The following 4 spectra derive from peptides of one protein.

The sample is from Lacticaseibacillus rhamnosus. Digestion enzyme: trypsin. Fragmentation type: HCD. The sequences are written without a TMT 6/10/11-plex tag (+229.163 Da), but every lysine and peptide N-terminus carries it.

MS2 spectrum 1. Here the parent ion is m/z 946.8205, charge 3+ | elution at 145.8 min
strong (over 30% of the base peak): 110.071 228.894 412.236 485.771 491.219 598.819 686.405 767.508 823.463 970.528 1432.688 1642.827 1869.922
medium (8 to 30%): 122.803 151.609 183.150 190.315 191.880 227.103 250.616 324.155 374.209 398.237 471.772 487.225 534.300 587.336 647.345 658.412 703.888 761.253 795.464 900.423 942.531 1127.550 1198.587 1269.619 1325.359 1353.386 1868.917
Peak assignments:
mz,ion
900.423,y7
1127.550,y9
1198.587,y10
1269.619,y11
1432.688,y12
1642.827,y14
1868.917,y16
587.336,b4
686.405,b5
823.463,b6
412.236,b6(2+)
970.528,b7
485.771,b7(2+)
534.300,b8(2+)
598.819,b9(2+)
647.345,b10(2+)
703.888,b11(2+)
658.412,a5
795.464,a6
942.531,a7
227.103,int. PE
324.155,int. PEP
374.209,int. PIY
110.071,Imm-H
1869.922,y16+i
Sequence: AGQTVHFPEPIYAANLFFENSTR
Estimated probability: 99%

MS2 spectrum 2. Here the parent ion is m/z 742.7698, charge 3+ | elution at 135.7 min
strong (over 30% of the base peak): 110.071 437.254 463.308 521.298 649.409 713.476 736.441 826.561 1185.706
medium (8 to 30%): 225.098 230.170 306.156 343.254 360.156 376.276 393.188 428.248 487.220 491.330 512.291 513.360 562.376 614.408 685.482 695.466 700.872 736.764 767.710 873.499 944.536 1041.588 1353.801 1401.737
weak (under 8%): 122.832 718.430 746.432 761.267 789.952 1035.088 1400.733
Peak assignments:
mz,ion
376.276,y1
463.308,y2
562.376,y3
649.409,y4
736.441,y5
873.499,y6
437.254,y6(2+)
944.536,y7
1041.588,y8
521.298,y8(2+)
1400.733,y11
700.872,y11(2+)
343.254,b1
513.360,b3
614.408,b4
713.476,b5
826.561,b6
1185.706,b9
1353.801,b11
718.430,y5-H2O
428.248,y6-H2O(2+)
512.291,y8-H2O(2+)
695.466,b5-H2O
685.482,a5
736.764,precursor-H2O(3+)
225.098,int. HS
306.156,int. PAH
360.156,int. PFD
393.188,int. PAHS
110.071,Imm-H
230.170,tag ion
1401.737,y11+i
Sequence: LGLTVIPFDPAHSSVSK
Estimated probability: 99%

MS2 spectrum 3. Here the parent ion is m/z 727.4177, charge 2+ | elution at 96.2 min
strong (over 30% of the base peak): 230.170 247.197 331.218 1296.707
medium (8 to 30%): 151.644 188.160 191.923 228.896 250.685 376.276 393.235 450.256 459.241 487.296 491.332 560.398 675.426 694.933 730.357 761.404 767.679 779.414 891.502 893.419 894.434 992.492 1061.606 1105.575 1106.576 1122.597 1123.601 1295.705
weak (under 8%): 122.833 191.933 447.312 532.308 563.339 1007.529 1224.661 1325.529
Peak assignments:
mz,ion
376.276,y1
447.312,y2
560.398,y3
675.426,y4
891.502,y6
1061.606,y8
393.235,b1
450.256,b2
563.339,b3
779.414,b5
894.434,b6
1007.529,b7
761.404,b5-H2O
230.170,tag ion
Sequence: YGITDDLAK
Estimated probability: 99%

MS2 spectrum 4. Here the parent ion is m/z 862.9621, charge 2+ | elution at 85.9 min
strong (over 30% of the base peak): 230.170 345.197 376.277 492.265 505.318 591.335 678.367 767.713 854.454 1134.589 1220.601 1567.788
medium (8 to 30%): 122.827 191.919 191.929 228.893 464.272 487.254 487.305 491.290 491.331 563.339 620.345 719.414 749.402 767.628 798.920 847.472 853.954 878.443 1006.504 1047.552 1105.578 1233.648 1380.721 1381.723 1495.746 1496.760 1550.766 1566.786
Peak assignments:
mz,ion
376.277,y1
505.318,y2
620.345,y3
719.414,y4
847.472,y5
1047.552,y7
1134.589,y8
1233.648,y9
1380.721,y10
345.197,b1
492.265,b2
591.335,b3
678.367,b4
749.402,b5
878.443,b6
1006.504,b7
1105.578,b8
1220.601,b9
487.305,y2-H2O
464.272,a2
563.339,a3
853.954,precursor-H2O(2+)
230.170,tag ion
854.454,precursor-H2O(2+)+i
1381.723,y10+i
Sequence: DFVSAEQVDEK
Estimated probability: 99%

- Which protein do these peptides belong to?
  Aspartate carbamoyltransferase (pyrB, A0AAC9LZZ2).

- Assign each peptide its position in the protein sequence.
  DFVSAEQVDEK (13-23), AGQTVHFPEPIYAANLFFENSTR (37-59), LGLTVIPFDPAHSSVSK (71-87), YGITDDLAK (246-254).

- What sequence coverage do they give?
  Coverage 19% (60/313 residues).